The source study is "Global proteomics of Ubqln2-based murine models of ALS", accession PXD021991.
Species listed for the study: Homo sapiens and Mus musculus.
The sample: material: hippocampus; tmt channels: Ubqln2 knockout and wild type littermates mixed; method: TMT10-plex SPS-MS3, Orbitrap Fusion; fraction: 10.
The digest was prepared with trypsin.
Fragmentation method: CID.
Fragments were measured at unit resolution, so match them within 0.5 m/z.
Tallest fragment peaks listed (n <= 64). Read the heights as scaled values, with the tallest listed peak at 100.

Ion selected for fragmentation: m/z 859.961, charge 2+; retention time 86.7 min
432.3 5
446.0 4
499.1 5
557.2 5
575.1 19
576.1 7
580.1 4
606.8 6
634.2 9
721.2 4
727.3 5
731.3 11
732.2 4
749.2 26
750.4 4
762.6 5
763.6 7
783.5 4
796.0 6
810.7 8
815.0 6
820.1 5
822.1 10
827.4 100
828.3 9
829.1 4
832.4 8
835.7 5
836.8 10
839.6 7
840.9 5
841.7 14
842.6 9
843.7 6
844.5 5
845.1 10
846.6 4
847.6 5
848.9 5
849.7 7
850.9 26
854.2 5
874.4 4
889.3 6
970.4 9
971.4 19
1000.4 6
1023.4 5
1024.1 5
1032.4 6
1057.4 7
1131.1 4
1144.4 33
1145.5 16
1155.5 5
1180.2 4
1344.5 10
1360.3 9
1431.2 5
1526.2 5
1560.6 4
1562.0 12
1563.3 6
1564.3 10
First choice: [+229.1629]-ESESSPGQLSISLR
Conf.: confident, 99%
PTMs: a TMT 6/10/11-plex tag on the N-terminus
Elemental formula: C69[13C]4H124N19[15N]O27
Calculated mass: 1717.9049 Da
Share of listed intensity explained: 32%
Cleavages seen: 6 of 13
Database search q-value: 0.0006
Fragment matches:
b2: 446.0
b3: 575.1
b3 M+1: 576.1
a4: 634.2
a5: 721.2
b5-H2O: 731.3
b5: 749.2
b5 M+1: 750.4
precursor-H2O 2+: 850.9
y9: 970.4
y10: 1057.4
y11: 1144.4
y11 M+1: 1145.5
b11: 1344.5
y13: 1360.3